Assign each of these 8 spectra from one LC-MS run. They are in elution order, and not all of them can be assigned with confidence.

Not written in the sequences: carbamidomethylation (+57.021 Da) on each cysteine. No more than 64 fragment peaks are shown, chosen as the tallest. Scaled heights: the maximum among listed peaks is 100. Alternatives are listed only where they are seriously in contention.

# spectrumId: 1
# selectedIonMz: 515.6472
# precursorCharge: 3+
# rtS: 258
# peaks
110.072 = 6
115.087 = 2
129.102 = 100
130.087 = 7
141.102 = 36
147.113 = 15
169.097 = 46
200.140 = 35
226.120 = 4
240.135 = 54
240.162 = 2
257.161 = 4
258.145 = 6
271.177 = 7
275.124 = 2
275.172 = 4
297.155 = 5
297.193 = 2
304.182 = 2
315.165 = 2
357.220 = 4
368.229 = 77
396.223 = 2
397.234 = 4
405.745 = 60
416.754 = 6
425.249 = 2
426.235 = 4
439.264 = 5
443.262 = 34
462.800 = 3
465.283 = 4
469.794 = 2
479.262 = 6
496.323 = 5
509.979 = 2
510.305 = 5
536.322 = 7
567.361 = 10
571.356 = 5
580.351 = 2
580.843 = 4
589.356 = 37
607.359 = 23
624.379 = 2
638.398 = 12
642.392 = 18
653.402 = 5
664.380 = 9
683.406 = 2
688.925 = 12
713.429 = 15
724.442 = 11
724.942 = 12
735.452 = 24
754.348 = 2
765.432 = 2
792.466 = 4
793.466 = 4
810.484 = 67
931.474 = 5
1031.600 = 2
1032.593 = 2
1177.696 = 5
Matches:
1. PAAKPAAKPAAKPAQK (prob. 0.99)
Chemical formula: C70H121N21O18 | Taxon: Nasonia vitripennis | Order not fixed by the main ion series: P13-A14
Explained peaks:
  129.10 y1-H2O
  368.23 b4
  810.48 y8
  405.75 y8++
  240.14 b3
  169.10 b2
  589.36 y12++
  141.10 a2
  200.14 int. AK
  443.26 y4
  735.45 b8
  607.36 b7
  642.39 y6
  147.11 y1
  713.43 y7
  688.93 y14++
  724.94 y15++ 13C
  724.44 y15++
  271.18 int. AAK
  536.32 b6
  130.09 y1-NH3
  416.75 b9++
  258.15 y2-NH3
  297.16 int. PAQ
  653.40 y13++
  571.36 y5
  1177.70 y12
  793.47 y8-NH3
  257.16 y2-H2O
  397.23 y8-NH3++
  357.22 y7++
  275.17 y2
  465.28 b5
  580.84 y12-NH3++
  426.24 y4-NH3
  304.18 b7++
  425.25 y4-H2O
  297.19 int. AKP
  469.79 y9++

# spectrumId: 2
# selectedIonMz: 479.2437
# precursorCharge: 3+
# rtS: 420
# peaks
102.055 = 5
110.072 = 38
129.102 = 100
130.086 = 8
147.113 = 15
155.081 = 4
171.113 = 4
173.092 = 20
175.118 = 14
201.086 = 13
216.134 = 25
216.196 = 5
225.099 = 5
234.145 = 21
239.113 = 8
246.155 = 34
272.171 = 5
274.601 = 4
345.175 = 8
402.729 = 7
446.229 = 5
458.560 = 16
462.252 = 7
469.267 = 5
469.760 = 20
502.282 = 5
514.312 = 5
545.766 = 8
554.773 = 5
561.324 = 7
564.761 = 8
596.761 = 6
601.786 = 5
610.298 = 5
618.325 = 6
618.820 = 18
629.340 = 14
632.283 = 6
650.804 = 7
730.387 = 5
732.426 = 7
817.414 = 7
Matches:
1. SKEMAASTDGGKPR with an M+1 precursor (prob. 0.90)
2. AESKTDDKVVESK (prob. 0.05)
More than one sequence is compatible with the scan.
Chemical formula: C57H99N19O22S | Taxon: Nasonia vitripennis | Order not fixed by the main ion series: S1-K2, M4-A6, G10-K12
Explained peaks for the first candidate:
  216.13 b2
  173.09 b3++
  629.34 y6
  175.12 y1
  545.77 y11++
  345.18 b3
  817.41 y8
  730.39 y7
  610.30 y12++
  514.31 y5
  272.17 y2
  601.79 y12-NH3++
  102.06 imm. E

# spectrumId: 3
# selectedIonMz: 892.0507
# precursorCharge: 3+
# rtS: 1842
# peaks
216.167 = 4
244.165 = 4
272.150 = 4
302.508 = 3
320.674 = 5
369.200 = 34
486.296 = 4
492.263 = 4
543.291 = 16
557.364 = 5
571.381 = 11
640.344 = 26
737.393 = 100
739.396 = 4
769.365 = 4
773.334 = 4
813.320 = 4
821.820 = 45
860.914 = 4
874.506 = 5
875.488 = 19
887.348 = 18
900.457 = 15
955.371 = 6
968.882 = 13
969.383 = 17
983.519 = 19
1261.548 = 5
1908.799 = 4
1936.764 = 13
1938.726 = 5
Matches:
1. YGSGDRHYSSSNTDDMYPPPPSSR with an M+1 precursor (prob. 0.90)
Chemical formula: C112H161N33O42S | Order not fixed by the main ion series: Y1-H7, Y8-T13, P20-R24
Explained peaks:
  737.39 y7
  821.82 b15++
  369.20 y7++
  640.34 y6
  887.35 b16++
  969.38 b17++ 13C
  543.29 y5
  900.46 y8
  1936.76 b17
  968.88 b17++
  320.67 y6++
  1261.55 y11
  813.32 b15-NH3++
  773.33 b7
  272.15 y5++

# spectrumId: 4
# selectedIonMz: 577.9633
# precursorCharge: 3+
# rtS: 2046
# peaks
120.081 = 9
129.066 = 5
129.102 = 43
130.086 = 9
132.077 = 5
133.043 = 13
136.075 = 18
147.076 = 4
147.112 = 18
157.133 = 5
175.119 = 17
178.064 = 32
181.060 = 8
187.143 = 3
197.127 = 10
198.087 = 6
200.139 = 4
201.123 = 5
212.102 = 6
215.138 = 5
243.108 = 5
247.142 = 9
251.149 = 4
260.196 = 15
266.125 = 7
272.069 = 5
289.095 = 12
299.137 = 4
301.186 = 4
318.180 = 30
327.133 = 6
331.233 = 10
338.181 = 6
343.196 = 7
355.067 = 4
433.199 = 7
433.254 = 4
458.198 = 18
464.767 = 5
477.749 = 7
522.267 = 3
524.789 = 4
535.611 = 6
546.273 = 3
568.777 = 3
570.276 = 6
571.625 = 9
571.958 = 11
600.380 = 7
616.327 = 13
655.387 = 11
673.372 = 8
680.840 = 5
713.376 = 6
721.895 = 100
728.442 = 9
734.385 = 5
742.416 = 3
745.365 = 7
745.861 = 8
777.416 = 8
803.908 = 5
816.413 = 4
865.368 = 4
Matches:
1. CQPNAITLNRQPYR with an M+1 precursor (prob. 0.75)
Explained peaks:
  721.90 y12++
  136.08 imm. Y
  175.12 y1
  133.04 a1
  289.10 b2
  571.96 prec-NH3+++
  571.63 prec-H2O+++
  777.42 y13-NH3++
  673.37 y11++
  338.18 y2
  713.38 y12-NH3++
  272.07 b2-NH3
  816.41 y6-NH3

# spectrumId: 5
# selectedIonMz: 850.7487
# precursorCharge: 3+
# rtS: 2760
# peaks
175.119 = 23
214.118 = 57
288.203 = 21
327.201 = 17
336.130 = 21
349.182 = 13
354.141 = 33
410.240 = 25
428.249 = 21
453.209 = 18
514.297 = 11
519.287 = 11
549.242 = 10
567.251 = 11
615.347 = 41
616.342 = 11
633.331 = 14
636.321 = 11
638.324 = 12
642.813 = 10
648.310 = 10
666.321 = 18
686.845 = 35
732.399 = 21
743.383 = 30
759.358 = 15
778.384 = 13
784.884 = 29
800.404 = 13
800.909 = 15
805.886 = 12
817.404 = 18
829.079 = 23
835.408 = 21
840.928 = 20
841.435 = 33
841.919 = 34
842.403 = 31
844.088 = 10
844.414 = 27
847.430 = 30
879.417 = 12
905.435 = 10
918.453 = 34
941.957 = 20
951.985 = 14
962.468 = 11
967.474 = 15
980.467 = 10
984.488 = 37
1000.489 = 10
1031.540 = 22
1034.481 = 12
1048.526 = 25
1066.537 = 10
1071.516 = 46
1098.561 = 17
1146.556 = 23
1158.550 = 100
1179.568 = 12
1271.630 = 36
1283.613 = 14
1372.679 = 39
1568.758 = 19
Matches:
1. ESHVNVNVTPTSHDLTSDTPEIR with an M+2 precursor (prob. 0.99)
Chemical formula: C106H170N32O41 | Taxon: Nasonia vitripennis | Order not fixed by the main ion series: E1-H3, N7-V8, P10-S12, S17-D18, P20-E21
Explained peaks:
  615.35 y5
  918.45 y8
  354.14 b3
  784.88 y14++
  844.41 prec-NH3+++
  1048.53 y19++
  175.12 y1
  1146.56 y10
  1031.54 y9
  288.20 y2
  336.13 b3-H2O
  835.41 y15++
  941.96 y17++
  1568.76 y14
  666.32 b6
  817.40 y7
  453.21 b4
  759.36 b14++
  1283.61 y11
  638.32 a6
  879.42 b8
  567.25 b5
  514.30 y4
  962.47 b9-H2O
  844.09 prec-H2O+++
  648.31 b6-H2O
  980.47 b9
  549.24 b5-H2O

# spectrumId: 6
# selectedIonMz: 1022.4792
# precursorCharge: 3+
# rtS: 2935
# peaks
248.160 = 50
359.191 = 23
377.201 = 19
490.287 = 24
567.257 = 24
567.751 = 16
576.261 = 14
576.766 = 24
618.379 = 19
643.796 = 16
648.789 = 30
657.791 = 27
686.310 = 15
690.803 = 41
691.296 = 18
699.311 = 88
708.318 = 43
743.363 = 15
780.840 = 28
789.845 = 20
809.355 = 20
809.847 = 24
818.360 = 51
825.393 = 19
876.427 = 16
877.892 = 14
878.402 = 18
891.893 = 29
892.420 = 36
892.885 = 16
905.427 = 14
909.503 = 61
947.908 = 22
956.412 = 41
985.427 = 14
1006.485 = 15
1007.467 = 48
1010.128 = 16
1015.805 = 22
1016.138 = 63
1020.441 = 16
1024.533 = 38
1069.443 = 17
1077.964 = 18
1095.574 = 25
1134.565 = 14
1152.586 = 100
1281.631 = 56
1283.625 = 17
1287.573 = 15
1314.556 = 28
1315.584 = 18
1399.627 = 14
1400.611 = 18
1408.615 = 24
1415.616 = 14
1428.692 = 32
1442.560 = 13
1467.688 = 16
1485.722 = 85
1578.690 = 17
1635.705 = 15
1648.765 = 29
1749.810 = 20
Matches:
1. QINRHNEDGSYTYGFEGADGSFKIETK with an M+2 precursor (prob. 0.95)
Chemical formula: C133H195N37O47 | Order not fixed by the main ion series: Q1-D8, G9-S10, G20-F22, T26-K27
Explained peaks:
  1152.59 y11
  699.31 b12-H2O++
  1485.72 y14
  1016.14 prec-NH3+++
  909.50 y8
  1281.63 y12
  818.36 b14++
  248.16 y2
  1007.47 b8
  708.32 b12++
  956.41 b16++
  1024.53 y9
  1428.69 y13
  648.79 b11-H2O++
  1648.77 y15
  891.89 b15++
  1314.56 b11
  780.84 b13-H2O++
  657.79 b11++
  1095.57 y10
  567.26 b10-H2O++
  809.85 b14-NH3++
  576.77 b10++ 13C
  490.29 y4
  1408.62 b25++
  359.19 y3-H2O
  1015.81 prec-H2O+++
  947.91 b16-NH3++
  789.85 b13++
  1749.81 y16
  809.36 b14-H2O++
  377.20 y3
  618.38 y5
  1077.96 b19++
  1578.69 b13
  1069.44 b19-NH3++
  1020.44 b18++
  1467.69 y14-H2O
  567.75 b10-NH3++
  1287.57 b23++
  743.36 y14++
  1635.71 b14
  1399.63 b25-H2O++
  1415.62 b12
  576.26 b10++
  1134.57 y11-H2O

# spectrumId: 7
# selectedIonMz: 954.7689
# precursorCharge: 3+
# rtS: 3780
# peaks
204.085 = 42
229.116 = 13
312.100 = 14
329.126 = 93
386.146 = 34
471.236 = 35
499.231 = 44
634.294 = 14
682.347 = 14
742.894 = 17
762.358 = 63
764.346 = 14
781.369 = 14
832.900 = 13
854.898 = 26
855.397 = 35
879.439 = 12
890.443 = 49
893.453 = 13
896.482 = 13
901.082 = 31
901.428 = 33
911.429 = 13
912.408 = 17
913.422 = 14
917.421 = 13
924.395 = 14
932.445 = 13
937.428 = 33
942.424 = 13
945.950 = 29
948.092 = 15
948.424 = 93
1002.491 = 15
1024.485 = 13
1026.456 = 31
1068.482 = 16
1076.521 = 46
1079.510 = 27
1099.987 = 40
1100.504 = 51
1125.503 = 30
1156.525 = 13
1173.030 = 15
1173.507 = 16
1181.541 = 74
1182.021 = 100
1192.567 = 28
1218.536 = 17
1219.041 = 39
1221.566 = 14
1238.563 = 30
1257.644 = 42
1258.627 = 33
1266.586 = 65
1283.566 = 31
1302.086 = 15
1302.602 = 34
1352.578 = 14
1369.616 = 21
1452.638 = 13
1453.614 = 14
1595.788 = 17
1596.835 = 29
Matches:
1. CPAGLYFDIDKQTCDWKGAVNNCK with an M+2 precursor (prob. 0.99)
Chemical formula: C123H186N34O39S3 | Taxon: Nasonia vitripennis | Order not fixed by the main ion series: C1-P2, K11-Q12, T13-D15, G18-A19, V20-K24
Explained peaks:
  329.13 b3
  948.42 prec-NH3+++
  1181.54 y19++
  1266.59 y21++
  762.36 y7
  890.44 y8
  1076.52 y9
  499.23 b5
  1099.99 y18++
  855.40 y14++ 13C
  471.24 a5
  386.15 b4
  1026.46 y17++
  854.90 y14++
  912.41 y15++
  948.09 prec-H2O+++
  1173.03 y19-NH3++
  1302.09 y22++
  924.40 b8
  634.29 y5
  1452.64 y12
  229.12 int. DI

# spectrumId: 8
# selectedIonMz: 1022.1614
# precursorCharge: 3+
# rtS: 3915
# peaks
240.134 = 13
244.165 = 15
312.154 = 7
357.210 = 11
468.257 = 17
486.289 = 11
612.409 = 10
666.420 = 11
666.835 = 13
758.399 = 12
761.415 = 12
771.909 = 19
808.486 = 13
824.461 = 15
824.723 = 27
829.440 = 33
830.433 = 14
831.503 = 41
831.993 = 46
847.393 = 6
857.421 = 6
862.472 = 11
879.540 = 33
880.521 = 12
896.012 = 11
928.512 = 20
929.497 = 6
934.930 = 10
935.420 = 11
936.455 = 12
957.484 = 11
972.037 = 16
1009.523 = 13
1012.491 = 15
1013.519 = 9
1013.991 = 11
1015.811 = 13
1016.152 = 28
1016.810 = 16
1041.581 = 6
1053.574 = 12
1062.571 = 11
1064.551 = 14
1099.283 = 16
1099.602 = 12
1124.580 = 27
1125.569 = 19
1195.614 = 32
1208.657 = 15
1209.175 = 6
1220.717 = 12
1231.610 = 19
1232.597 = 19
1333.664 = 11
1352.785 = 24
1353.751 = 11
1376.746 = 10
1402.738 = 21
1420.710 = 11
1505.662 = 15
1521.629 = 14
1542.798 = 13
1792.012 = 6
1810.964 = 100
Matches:
1. EEVDEPDHAQVNSAPLHADFTAPTAFVR with an M+1 precursor (prob. 0.90)
Chemical formula: C134H199N37O46 | Taxon: Nasonia vitripennis | Order not fixed by the main ion series: E1-E5, P6-D7, H8-Q10, V11-A14, P15-L16, D19-F20, T21-R28
Explained peaks:
  1195.61 y11
  1016.15 prec-NH3+++
  1124.58 y10
  771.91 y14++
  1125.57 y21++
  1231.61 y23++
  1521.63 b14
  666.84 y12++
  1015.81 prec-H2O+++
  1542.80 y14
  957.48 y18++
  862.47 y8
  934.93 b17++

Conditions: The sample material stems from Nasonia vitripennis. The proteins underwent trypsin digestion. Tandem mass spectra were obtained on Q Exactive HF.